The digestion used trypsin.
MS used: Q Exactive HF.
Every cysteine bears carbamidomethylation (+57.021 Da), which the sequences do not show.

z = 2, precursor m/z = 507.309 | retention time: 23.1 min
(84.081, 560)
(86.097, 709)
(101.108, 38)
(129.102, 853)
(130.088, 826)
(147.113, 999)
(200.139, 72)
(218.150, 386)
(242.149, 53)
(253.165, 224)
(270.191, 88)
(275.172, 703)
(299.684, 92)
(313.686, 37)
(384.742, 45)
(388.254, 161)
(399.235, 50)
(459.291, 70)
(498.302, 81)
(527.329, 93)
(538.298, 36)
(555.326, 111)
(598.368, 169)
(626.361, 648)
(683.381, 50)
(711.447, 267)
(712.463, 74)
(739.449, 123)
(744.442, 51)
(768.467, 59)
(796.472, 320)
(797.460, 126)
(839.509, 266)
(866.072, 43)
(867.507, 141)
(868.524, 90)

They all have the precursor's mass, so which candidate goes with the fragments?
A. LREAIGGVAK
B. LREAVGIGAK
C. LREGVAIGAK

C
Per candidate, the matched b and y ions number 6 for A, 11 for B and 13 for C.

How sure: confident
Labelled peaks: y(1) 147.113, y(1)-H2O 129.102, y(1)-NH3 130.088, immonium L/I 86.097, y(3) 275.172, b(6) 626.361, immonium K-NH3 84.081, y(2) 218.150, b(8) 796.472, a(9) 839.509, b(2)-NH3 253.165, a(6) 598.368, y(4) 388.254, b(9) 867.507, b(7) 739.449, b(5) 555.326, a(5) 527.329, y(7)-NH3^2 299.684, b(2) 270.191, precursor-H2O^2 498.302, y(2)-H2O 200.139, y(5) 459.291, int(AIG) 242.149, b(3) 399.235, immonium K 101.108, b(6)^2 313.686, b(5)-NH3 538.298